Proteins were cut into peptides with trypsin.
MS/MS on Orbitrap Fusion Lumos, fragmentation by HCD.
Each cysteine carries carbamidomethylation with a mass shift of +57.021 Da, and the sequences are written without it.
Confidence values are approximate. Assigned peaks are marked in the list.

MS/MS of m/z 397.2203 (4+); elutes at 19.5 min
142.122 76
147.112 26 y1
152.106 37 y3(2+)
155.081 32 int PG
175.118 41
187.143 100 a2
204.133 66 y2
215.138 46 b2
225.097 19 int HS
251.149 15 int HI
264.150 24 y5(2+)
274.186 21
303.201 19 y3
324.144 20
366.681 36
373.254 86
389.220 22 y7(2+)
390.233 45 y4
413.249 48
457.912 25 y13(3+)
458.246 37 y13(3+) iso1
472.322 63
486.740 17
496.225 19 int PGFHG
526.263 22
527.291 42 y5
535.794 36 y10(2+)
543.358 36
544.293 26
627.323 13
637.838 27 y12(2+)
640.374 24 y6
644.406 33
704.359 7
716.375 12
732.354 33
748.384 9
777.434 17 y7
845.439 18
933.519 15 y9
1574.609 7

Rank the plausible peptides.
LTPGFHGVHIHSVGK [99%]
Probable second peptide in the scan: KGQVMTAVVVR, 3+, precursor 396.57. Ions: y1 175.118, y2 274.186, y3 373.254, b4 413.249, y4 472.322, y5 543.358, y6 644.406, b7 716.375